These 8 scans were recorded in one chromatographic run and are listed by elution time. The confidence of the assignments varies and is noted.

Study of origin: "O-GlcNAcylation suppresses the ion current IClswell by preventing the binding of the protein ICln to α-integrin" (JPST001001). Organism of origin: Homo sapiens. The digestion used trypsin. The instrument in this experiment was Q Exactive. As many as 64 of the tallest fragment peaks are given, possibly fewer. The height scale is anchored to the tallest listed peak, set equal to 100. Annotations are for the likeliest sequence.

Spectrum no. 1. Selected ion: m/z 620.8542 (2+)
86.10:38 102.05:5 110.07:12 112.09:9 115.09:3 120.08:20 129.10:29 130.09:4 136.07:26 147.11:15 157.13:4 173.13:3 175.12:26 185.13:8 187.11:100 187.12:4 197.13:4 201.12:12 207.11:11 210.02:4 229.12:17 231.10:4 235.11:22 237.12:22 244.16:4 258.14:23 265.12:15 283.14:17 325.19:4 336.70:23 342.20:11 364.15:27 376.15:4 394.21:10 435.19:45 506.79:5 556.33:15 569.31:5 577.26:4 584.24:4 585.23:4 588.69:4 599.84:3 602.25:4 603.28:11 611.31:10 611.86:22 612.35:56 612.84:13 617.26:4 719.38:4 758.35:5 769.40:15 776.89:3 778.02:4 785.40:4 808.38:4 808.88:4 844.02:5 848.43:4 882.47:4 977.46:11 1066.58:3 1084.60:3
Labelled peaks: none
First choice: no confident match

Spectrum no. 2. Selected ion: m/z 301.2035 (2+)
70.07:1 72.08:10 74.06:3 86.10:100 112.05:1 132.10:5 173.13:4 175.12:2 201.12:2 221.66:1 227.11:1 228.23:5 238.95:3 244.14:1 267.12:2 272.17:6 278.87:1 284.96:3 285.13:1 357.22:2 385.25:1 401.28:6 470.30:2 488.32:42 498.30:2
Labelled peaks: none
First choice: unassigned

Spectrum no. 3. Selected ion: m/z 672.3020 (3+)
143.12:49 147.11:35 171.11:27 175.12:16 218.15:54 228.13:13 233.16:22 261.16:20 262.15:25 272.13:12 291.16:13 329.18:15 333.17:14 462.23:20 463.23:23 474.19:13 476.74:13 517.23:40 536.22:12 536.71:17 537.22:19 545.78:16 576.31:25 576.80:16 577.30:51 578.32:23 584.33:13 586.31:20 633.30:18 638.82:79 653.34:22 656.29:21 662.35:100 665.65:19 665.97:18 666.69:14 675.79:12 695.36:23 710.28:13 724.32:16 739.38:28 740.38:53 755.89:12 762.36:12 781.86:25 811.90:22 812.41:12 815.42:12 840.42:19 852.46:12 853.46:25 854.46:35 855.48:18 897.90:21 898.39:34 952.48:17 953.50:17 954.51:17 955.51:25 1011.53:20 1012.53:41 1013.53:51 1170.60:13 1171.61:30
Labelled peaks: none
First choice: unidentified

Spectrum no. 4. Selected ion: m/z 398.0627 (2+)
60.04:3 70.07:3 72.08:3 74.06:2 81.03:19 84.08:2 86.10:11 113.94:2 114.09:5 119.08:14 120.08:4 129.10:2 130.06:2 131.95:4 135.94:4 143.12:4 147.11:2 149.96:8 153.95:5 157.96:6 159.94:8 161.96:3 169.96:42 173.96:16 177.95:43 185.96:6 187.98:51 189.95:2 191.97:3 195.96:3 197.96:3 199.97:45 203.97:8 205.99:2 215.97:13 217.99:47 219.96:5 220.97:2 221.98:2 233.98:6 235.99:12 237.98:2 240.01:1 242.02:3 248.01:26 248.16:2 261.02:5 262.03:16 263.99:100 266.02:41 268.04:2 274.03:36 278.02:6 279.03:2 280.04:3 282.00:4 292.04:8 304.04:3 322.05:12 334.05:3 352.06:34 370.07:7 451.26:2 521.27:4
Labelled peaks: none
First choice: unknown

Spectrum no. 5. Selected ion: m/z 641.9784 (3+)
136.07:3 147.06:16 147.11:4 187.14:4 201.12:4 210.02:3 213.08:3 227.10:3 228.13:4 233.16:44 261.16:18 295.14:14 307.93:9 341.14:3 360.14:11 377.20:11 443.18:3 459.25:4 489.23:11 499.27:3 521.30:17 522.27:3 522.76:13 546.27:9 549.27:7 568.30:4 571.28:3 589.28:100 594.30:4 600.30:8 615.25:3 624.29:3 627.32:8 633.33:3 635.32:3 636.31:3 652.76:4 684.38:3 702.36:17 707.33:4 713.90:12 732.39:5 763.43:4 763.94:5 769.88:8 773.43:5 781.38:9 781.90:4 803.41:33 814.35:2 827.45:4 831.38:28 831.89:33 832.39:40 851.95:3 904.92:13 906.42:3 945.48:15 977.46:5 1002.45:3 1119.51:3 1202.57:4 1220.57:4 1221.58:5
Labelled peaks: none
First choice: unknown

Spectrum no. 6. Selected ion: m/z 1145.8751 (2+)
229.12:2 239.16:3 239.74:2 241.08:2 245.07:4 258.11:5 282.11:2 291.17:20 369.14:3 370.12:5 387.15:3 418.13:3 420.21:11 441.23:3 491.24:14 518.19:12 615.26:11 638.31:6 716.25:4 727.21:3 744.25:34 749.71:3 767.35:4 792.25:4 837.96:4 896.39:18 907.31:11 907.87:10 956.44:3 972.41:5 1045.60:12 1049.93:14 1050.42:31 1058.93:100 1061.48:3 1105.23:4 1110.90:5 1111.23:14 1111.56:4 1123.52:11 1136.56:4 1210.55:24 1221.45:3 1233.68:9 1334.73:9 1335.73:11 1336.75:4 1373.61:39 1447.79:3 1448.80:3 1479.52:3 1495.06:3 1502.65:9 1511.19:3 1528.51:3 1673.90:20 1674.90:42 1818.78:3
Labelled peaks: none
First choice: unknown

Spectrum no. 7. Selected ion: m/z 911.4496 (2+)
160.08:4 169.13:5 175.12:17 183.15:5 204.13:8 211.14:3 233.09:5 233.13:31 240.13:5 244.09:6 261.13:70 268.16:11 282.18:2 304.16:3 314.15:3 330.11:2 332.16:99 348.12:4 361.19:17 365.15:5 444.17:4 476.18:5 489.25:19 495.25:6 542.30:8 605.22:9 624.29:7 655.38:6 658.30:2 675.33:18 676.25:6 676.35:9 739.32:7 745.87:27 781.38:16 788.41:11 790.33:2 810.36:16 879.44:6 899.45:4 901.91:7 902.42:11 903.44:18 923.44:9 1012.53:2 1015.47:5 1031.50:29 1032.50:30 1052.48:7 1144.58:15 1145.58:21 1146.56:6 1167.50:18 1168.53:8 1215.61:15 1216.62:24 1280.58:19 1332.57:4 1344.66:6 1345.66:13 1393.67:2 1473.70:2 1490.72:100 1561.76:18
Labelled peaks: none
First choice: unidentified

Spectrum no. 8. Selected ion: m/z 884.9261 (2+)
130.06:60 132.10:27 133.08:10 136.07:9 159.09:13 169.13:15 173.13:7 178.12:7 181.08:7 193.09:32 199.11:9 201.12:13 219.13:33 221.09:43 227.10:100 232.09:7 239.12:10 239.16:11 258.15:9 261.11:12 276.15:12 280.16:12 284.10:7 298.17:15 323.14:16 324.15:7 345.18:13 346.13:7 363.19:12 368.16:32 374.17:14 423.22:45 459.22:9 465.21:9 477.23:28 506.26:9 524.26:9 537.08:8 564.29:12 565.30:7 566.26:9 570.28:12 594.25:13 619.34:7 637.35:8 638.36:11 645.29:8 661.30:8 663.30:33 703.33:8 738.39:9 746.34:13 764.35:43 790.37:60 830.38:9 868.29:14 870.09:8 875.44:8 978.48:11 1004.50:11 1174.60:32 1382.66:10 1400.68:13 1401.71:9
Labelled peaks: b2 (227.10) | y4 (477.23) | y3-H2O (345.18) | immonium W (159.09) | y2 (276.15) | b9-H2O^2 (564.29) | y3 (363.19) | immonium Y (136.07) | a2 (199.11) | y2-H2O (258.15) | y4-H2O (459.22) | b7 (875.44)
First choice: EPLYVSWRNFNSEK (0.25); or another sequence or form (0.75)